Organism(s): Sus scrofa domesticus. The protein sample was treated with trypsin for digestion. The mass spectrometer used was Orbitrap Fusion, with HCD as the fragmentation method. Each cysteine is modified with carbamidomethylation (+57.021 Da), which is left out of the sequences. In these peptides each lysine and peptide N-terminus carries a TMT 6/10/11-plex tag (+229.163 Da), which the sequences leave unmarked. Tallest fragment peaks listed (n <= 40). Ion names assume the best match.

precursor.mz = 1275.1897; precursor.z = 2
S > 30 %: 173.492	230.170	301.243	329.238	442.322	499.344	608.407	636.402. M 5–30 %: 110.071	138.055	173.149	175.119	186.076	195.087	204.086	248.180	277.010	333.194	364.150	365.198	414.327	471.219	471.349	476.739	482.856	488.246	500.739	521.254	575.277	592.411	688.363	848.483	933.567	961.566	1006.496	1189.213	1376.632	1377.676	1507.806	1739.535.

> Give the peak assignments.
y1+ 175.119
y4+ 488.246
y5+ 575.277
y6+ 688.363
y9+ 1006.496
b1+ 329.238
b2+ 442.322
b3+ 499.344
b4+ 636.402
b6+ 848.483
b7+ 961.566
y4-NH3+ 471.219
a1+ 301.243
a2+ 414.327
a3+ 471.349
a4+ 608.407
a7+ 933.567
int GH 195.087
imm H 110.071
tag ion 230.170

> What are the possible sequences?
VIGHPDIVINNAAGNFISPSER, 99%

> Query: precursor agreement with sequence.
The m/z should be 1275.1873 in theory, so the error is +1.9 ppm.

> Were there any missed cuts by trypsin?
Zero missed sites.

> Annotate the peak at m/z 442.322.
The signal at m/z 442.322 corresponds to b2+, namely the first 2 residues (VI), charge 1+.